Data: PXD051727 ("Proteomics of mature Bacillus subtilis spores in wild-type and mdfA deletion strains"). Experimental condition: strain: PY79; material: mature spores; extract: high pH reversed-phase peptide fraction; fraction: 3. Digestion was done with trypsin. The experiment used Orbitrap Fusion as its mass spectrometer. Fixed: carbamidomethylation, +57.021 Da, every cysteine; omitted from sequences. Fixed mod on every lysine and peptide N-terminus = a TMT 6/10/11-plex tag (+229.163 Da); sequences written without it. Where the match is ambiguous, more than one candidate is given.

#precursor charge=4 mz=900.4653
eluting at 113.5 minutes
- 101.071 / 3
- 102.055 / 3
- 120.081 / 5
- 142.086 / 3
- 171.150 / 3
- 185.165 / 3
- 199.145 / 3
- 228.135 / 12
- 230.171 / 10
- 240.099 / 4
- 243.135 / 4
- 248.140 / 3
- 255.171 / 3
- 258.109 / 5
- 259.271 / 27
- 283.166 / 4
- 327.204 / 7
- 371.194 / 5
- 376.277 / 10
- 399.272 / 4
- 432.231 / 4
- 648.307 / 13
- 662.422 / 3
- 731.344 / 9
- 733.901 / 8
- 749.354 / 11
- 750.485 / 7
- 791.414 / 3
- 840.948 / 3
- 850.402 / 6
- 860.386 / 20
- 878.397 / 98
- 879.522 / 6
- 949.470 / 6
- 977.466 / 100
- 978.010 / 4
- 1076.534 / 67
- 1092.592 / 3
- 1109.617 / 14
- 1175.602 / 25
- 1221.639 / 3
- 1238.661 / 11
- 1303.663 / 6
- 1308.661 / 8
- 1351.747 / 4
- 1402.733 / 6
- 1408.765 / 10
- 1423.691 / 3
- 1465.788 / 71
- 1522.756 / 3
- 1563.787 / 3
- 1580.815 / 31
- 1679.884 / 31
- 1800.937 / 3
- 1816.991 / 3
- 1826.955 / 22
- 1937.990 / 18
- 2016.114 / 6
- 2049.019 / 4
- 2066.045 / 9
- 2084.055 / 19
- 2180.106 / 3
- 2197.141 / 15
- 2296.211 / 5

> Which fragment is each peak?
m/z 376.277: y1 +K
m/z 750.485: y4 +AFR
m/z 879.522: y5 +E
m/z 1109.617: y7 +TE
m/z 1238.661: y8 +E
m/z 1351.747: y9 +L
m/z 1408.765: y10 +G
m/z 1465.788: y11 +G
m/z 1580.815: y12 +N[Deamidated]
m/z 1679.884: y13 +V
m/z 1826.955: y14 +F
m/z 978.010: y15(2+) +Q
m/z 2084.055: y16 +E
m/z 2197.141: y17 +I
m/z 2296.211: y18 +V
m/z 432.231: b2 +SD
m/z 648.307: b4 +TD
m/z 749.354: b5 +T
m/z 878.397: b6 +E
m/z 977.466: b7 +V
m/z 1076.534: b8 +V
m/z 1175.602: b9 +V
m/z 1303.663: b10 +Q
m/z 1402.733: b11 +V
m/z 662.422: y3-NH3
m/z 1092.592: y7-NH3
m/z 1221.639: y8-NH3
m/z 1563.787: y12-NH3
m/z 1937.990: y15-NH3
m/z 2066.045: y16-H2O
m/z 2180.106: y17-NH3
m/z 731.344: b5-H2O
m/z 860.386: b6-H2O
m/z 850.402: a6
m/z 949.470: a7
m/z 171.150: internal VV-CO
m/z 199.145: internal VV
m/z 228.135: internal VQ
m/z 240.099: internal EQ-H2O
m/z 243.135: internal IE
m/z 258.109: internal EQ
m/z 327.204: internal VVQ
m/z 371.194: internal IEQ
m/z 101.071: imm. Q
m/z 102.055: imm. E
m/z 120.081: imm. F
m/z 230.171: whole tag

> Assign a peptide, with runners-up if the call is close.
SDTDTEVVVQVIEQFVN[Deamidated]GGLETEEAFRK, probability 95%

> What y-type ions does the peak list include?
y1, y4, y5, y7, y8, y9, y10, y11, y12, y13, y14, y15, y16, y17 and y18.

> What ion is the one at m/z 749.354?
At m/z 749.354 the ion is b5, which denotes the first 5 residues (SDTDT), charge 1+.

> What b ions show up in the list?
b2, b4, b5, b6, b7, b8, b9, b10 and b11.

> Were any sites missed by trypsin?
1; cleavage was missed after R27.